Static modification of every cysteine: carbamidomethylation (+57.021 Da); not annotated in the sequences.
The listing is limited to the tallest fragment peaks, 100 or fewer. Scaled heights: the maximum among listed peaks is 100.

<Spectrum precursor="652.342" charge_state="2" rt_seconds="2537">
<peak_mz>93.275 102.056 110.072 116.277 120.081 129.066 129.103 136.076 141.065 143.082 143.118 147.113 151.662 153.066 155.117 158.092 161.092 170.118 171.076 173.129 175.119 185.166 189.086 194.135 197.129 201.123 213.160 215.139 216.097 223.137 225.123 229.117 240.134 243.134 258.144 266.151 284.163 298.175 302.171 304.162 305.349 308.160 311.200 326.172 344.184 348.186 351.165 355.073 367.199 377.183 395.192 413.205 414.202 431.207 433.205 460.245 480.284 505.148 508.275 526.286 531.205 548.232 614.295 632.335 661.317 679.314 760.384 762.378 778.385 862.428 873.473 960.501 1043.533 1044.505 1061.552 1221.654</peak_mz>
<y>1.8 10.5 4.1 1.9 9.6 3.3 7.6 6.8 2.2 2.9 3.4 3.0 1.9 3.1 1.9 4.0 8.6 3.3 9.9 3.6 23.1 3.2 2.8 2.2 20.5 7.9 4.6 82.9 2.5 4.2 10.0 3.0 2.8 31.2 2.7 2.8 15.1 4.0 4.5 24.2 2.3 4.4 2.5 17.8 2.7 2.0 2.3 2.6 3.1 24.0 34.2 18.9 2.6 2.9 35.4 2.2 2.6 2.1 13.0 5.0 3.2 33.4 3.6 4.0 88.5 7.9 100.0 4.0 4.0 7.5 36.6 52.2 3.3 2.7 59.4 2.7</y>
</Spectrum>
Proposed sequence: ELTSLVLDEER - high
Mods: none | Chemical formula: C55H94N14O22 | Calculated mass: 1302.6667 Da | Share of listed intensity explained: 75% | Backbone bonds with an ion: 9 of 10 | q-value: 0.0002
Interpreted peaks:
102.056 → a1
158.092 → y1-NH3
161.092 → internal-TS-CO
171.076 → internal-TS-H2O
173.129 → internal-SL-CO
175.119 → y1
185.166 → internal-LV-CO
189.086 → internal-TS
201.123 → internal-SL
213.160 → internal-LV
215.139 → a2
225.123 → b2-H2O
229.117 → internal-LD
243.134 → b2
284.163 → internal-LTS-H2O
302.171 → internal-LTS
304.162 → y2
326.172 → b3-H2O
344.184 → b3
413.205 → b4-H2O
433.205 → y3
526.286 → b5-H2O
531.205 → y4-NH3
548.232 → y4
661.317 → y5
760.384 → y6
873.473 → y7
960.501 → y8
1043.533 → y9-H2O
1061.552 → y9

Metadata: The sample under study is from Verticillium dahliae JR2. Conditions of this sample: strain: JR2; material: vegetative mycelium; medium: potato dextrose medium; time: 72 h growth; extract: GFP-Trap affinity pull-down eluate. The proteins had been digested by trypsin. Measured on Q Exactive HF (HCD).